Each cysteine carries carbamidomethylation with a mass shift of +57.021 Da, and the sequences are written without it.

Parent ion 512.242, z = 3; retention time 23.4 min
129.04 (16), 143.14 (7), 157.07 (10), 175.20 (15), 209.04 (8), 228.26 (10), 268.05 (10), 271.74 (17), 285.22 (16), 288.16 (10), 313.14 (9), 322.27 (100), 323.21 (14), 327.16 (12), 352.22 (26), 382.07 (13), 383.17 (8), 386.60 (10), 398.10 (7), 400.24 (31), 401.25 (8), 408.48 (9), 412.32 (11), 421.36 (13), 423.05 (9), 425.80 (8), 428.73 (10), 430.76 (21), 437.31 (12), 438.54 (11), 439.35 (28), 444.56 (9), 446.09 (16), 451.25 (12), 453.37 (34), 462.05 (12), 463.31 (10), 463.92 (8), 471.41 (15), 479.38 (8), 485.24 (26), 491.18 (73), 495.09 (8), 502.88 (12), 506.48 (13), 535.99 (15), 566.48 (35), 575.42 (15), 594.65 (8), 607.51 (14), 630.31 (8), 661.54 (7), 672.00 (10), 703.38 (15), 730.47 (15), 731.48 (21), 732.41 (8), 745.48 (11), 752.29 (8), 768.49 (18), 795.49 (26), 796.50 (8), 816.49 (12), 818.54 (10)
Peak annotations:
175.20 → y(1)
322.27 → y(2)
437.31 → y(3)
566.48 → y(4)
703.38 → y(5)
352.22 → y(5)++
285.22 → b(2)
143.14 → b(2)++
400.24 → b(3)
485.24 → b(8)++
607.51 → b(10)++
672.00 → b(11)-H2O++
506.48 → precursor-H2O+++
401.25 → b(3) M+1
Plausible peptides:
* RKN[Deamidated]GLM[Oxidation]DHEDFR [near certain, 98%]
Modifications: deamidation on N3 and oxidation on M6
Molecular formula: C63H99N21O22S
Share of listed intensity explained: 33%
Bond coverage: 7 of 11
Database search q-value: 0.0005
Source protein: Alpha-actinin-2 (ACTN2, P35609)
Location: 768-779
Taxon: Homo sapiens
Neutral mass: 1533.704 Da

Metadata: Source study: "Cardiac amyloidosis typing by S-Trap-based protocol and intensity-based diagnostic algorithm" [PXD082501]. Sample species: Homo sapiens. Proteins were proteolysed with trypsin. Spectra from Orbitrap Fusion, fragmentation method HCD. Low-resolution MS/MS; allow 0.5 m/z on fragment masses.